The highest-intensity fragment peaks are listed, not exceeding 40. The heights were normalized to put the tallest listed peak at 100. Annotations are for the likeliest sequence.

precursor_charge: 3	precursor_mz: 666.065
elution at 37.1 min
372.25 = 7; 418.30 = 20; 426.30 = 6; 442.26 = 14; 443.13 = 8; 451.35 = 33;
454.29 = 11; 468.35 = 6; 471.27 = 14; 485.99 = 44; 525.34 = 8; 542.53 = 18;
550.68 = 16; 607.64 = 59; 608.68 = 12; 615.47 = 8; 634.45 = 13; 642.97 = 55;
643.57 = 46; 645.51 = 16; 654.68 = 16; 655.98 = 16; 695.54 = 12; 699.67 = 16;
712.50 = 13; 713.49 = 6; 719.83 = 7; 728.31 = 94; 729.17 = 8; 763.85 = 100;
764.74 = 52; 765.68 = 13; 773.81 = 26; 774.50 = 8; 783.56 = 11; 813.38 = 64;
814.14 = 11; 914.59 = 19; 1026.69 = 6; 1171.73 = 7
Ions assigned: y1 +K(+304.21) = 451.35 | y4²⁺ +ESK(+304.21) = 550.68 | y5²⁺ +N = 607.64 | y6²⁺ +A = 642.97 | y7²⁺ +I = 699.67 | y8²⁺ +G = 728.31 | y9²⁺ +A = 763.85 | y10²⁺ +V = 813.38 | b4 = 372.25 | b5 +V = 471.27 | b8 +AGI = 712.50 | b9 +A = 783.56 | b11 +NE = 1026.69 | b13²⁺ +SK(+304.21) = 773.81 | b5-NH3 = 454.29 | b6-NH3 = 525.34 | y8³⁺ or y3²⁺ = 485.99 | b6 or y10³⁺ = 542.53 | b8 M+1 = 713.49
Likeliest peptide: SGNIVAGIANESK(+304.21)K(+304.21)
Chance of being right: 99%
Not ruled out: -
Mods: a TMTpro tag on K13 and a TMTpro tag on K14
Elemental formula: C74[13C]14H152N20[15N]4O27
Monoisotopic mass: 1995.1610 Da
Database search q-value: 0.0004

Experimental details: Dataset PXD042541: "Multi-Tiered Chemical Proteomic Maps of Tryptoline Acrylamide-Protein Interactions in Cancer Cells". Taxon: Homo sapiens. Proteolytic enzyme: trypsin. The fragmentation method was CID. The fragment scans are low resolution (about ±0.5 m/z).